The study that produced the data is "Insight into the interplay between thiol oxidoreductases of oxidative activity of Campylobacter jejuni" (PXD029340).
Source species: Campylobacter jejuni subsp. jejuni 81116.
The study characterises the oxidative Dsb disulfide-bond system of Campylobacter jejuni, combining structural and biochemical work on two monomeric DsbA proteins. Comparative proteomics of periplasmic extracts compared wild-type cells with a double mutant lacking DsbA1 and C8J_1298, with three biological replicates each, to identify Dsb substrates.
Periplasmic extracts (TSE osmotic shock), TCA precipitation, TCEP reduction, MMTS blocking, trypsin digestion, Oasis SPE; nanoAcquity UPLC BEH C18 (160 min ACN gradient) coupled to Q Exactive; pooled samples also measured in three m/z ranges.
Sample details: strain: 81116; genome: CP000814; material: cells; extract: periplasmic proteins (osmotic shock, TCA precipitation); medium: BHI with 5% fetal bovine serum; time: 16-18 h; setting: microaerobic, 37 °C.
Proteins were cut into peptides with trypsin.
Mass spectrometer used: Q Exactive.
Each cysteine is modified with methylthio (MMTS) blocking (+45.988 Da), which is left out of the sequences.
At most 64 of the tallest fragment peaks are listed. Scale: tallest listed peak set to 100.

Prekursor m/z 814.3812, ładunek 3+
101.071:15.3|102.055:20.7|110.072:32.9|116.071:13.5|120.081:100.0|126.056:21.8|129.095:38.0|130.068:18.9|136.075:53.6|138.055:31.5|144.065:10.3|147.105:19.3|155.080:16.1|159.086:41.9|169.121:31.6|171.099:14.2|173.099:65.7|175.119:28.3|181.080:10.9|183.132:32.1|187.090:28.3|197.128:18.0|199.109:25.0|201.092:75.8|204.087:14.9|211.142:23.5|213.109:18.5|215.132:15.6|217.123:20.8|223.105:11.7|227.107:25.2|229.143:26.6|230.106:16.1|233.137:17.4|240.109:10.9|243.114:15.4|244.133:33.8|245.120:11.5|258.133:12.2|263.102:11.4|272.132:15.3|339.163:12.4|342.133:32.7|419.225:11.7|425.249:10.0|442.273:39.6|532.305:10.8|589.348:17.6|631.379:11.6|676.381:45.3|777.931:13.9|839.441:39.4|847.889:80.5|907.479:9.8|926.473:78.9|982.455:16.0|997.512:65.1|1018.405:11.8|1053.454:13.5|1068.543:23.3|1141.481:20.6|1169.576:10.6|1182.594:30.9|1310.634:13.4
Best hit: AEASSEGAEWLQNAASYSFPVAR (prob. 0.99)
Chemical formula: C107H157N29O37
Error: -3.2 ppm
Bond coverage: 11 of 22
Neutral mass: 2440.122 Da
Order taken from the database: A1-W10, P20-A22
Peaks accounted for: 175.12 -> y1, 442.27 -> y4, 589.35 -> y5, 676.38 -> y6, 839.44 -> y7, 926.47 -> y8, 997.51 -> y9, 1068.54 -> y10, 1182.59 -> y11, 1310.63 -> y12, 1018.41 -> b10, 425.25 -> y4-NH3, 244.13 -> a3, 101.07 -> immonium Q, 102.06 -> immonium E, 120.08 -> immonium F, 136.08 -> immonium Y